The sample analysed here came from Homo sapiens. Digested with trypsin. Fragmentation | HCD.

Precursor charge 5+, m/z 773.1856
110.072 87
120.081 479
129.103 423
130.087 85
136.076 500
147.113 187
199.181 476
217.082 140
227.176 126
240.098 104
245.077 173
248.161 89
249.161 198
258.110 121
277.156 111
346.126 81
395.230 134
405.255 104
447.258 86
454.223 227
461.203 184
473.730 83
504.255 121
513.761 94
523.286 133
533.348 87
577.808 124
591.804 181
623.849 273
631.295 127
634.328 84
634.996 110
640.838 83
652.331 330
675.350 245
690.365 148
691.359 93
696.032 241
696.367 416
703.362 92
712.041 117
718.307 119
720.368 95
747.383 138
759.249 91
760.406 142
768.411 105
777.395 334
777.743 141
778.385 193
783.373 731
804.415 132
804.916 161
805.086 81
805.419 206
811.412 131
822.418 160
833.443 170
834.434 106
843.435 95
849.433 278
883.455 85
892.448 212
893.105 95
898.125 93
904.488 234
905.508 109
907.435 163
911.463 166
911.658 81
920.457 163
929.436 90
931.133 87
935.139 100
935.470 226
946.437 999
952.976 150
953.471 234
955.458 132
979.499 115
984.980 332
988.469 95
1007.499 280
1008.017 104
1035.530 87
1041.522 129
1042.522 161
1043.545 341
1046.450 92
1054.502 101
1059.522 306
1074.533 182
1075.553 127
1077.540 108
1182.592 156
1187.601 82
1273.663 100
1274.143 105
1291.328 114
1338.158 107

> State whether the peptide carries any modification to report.
Yes, this peptide has oxidation on M9.

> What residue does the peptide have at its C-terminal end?
Lysine, symbol K.

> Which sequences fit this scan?
KYLKPSGNM[Oxidation]FPTIGDVHLAPFTDEQLYMEQFTK (prob. 99%)

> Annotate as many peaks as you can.
946.437: y7
783.373: y6
136.076: imm Y
120.081: imm F
129.103: y1-18
696.367: b19^3+ isotope
1043.545: b19^2+
652.331: y5
1059.522: y8
849.433: b23^3+
696.032: b19^3+
935.470: b25^3+ isotope
892.448: b24^3+
147.113: y1
461.203: int. PFTD
591.804: b10^2+
1042.522: y8-18 isotope
1182.592: b10
395.230: y3
523.286: y4
1041.522: y8-18
718.307: int. PFTDEQ
1338.158: b24^2+
1008.017: b18^2+
405.255: b3
935.139: b25^3+
248.161: y2
533.348: b4
110.072: imm H
1035.530: b9
130.087: y1-17
634.328: y5-18
346.126: int. TDE

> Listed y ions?
y1, y2, y3, y4, y5, y6, y7 and y8.